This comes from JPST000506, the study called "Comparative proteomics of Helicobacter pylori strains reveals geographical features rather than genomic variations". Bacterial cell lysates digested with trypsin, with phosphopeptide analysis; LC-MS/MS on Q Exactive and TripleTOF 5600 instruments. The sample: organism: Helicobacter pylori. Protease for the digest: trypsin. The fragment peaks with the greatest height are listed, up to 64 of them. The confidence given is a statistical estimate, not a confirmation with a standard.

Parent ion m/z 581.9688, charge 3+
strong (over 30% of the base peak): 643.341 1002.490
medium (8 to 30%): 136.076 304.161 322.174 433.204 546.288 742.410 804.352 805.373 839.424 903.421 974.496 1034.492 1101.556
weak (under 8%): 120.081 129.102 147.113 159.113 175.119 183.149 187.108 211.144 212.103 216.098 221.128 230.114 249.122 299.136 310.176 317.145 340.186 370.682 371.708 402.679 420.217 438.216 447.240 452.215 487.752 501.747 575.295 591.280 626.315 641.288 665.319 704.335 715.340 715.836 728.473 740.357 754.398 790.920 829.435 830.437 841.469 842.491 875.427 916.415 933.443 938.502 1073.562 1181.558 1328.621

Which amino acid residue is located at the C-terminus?
Residue: arginine (R).

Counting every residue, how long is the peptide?
14 residues in total.

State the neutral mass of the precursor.
The calculation (m/z − 1.00728) × 3 returns 1742.885 Da.

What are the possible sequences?
YPEREEVVVPIEER (very strong)

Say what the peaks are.
136.076 imm. Y, 175.119 y1+, 183.149 internal PI-CO, 211.144 internal PI, 304.161 y2+, 322.174 y5++, 340.186 internal PIE, 371.708 y6++, 402.679 b6++, 433.204 y3+, 452.215 b7++, 501.747 b8++, 546.288 y4+, 626.315 y5-NH3+, 641.288 internal PEREE, 643.341 y5+, 740.357 internal PEREEV, 742.410 y6+, 790.920 y13++, 804.352 b6+, 875.427 a7+, 903.421 b7+, 974.496 a8+, 1002.490 b8+, 1073.562 a9+, 1101.556 b9+
Apparently also in the isolation window: VSQTFFTQTEQHYK, charge 3, m/z 581.95; its peaks: 147.113 y1+, 187.108 b2+, 310.176 y2+, 575.295 y4+, 704.335 y5+, 933.443 y7+, 1034.492 y8+, 1181.558 y9+, 1328.621 y10+